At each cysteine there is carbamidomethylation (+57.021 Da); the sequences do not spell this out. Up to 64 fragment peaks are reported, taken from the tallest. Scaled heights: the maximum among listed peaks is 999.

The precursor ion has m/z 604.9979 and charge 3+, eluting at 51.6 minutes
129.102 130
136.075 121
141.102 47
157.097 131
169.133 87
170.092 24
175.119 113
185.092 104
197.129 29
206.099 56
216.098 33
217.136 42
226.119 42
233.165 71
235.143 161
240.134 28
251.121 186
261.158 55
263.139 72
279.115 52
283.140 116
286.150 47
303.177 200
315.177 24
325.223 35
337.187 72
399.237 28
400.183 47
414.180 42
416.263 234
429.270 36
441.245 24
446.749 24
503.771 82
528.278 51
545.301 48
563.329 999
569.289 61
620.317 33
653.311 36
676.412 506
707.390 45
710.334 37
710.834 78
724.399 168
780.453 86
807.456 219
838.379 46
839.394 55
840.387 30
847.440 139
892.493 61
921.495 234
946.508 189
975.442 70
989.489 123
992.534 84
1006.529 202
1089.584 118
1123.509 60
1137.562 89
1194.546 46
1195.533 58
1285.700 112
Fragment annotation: 175.119 -> y1, 303.177 -> y3, 416.263 -> y4, 563.329 -> y5, 676.412 -> y6, 807.456 -> y7, 921.495 -> y8, 992.534 -> y9, 1089.584 -> y10, 545.301 -> y10^2, 1285.700 -> y12, 185.092 -> b2, 400.183 -> b4, 528.278 -> b5, 724.399 -> b7, 892.493 -> b9, 446.749 -> b9^2, 1006.529 -> b10, 503.771 -> b10^2, 1137.562 -> b11, 569.289 -> b11^2, 286.150 -> y3-NH3, 399.237 -> y4-NH3, 157.097 -> a2, 169.133 -> internal PV-CO, 197.129 -> internal PV, 216.098 -> internal SQ, 233.165 -> internal IF-CO, 261.158 -> internal IF, 283.140 -> internal PAN, 325.223 -> internal KPV, 414.180 -> internal PANM, 441.245 -> internal PSQK
Candidate: SPSQKPVPANMIFLGAR
Estimated probability: 99%
Also possible: -
Modified residues: none
Formula: C81H133N23O22S
Theoretical neutral mass: 1811.9716 Da
Mass error: +0.1 ppm
Bond coverage: 12 of 16
Protein match: Dilute domain-containing protein (SMACR_02498, A0A8S8ZHZ0)
Position in protein: 373-389
Taxon: Sordaria macrospora
Order not fixed by the main ion series: S1-P2, S3-Q4, P6-V7, G15-A16

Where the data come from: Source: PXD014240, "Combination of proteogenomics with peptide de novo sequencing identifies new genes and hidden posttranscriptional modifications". Sample source (organism): Sordaria macrospora. Conditions of this sample: strain: R19027 (wild type); genotype: wild type; genome: PRJNA391581; material: mycelium; time: 7 days; medium: BMM liquid medium; method: trypsin digestion, pH 8. The proteins were cleaved with trypsin.